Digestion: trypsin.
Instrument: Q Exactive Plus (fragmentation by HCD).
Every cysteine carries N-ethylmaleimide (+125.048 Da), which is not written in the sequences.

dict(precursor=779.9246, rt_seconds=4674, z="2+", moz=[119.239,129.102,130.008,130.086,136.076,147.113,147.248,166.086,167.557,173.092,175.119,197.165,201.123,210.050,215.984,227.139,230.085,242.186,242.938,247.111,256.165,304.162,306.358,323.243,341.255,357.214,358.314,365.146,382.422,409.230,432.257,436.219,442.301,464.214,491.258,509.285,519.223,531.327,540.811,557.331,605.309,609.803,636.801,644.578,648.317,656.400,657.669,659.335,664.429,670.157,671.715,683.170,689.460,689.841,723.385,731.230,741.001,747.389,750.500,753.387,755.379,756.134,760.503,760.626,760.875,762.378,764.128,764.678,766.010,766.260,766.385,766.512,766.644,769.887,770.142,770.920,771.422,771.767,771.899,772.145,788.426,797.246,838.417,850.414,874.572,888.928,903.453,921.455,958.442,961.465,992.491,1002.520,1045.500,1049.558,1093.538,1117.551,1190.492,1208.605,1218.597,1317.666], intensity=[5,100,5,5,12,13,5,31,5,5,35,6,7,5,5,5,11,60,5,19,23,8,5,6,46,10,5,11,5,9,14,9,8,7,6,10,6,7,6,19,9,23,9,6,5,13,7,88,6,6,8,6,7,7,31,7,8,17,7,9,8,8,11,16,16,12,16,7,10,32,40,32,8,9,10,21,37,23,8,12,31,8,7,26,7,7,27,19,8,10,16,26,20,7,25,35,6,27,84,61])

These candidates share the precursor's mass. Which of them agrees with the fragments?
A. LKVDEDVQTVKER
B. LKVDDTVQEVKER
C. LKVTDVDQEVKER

C. Matched b and y ions stand at 11 for A, 13 for B and 19 for C.

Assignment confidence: 0.99
What each peak is: 175.119 is y1+ | 201.123 is int VT | 242.186 is b2+ | 304.162 is y2+ | 323.243 is b3-H2O+ | 341.255 is b3+ | 357.214 is int EVK | 432.257 is y3+ | 442.301 is b4+ | 531.327 is y4+ | 557.331 is b5+ | 609.803 is y10++ | 656.400 is b6+ | 659.335 is y11++ | 723.385 is y12++ | 770.920 is precursor-H2O++ | 771.422 is b7+ | 788.426 is y6+ | 903.453 is y7+ | 1002.520 is y8+ | 1117.551 is y9+ | 1218.597 is y10+ | 1317.666 is y11+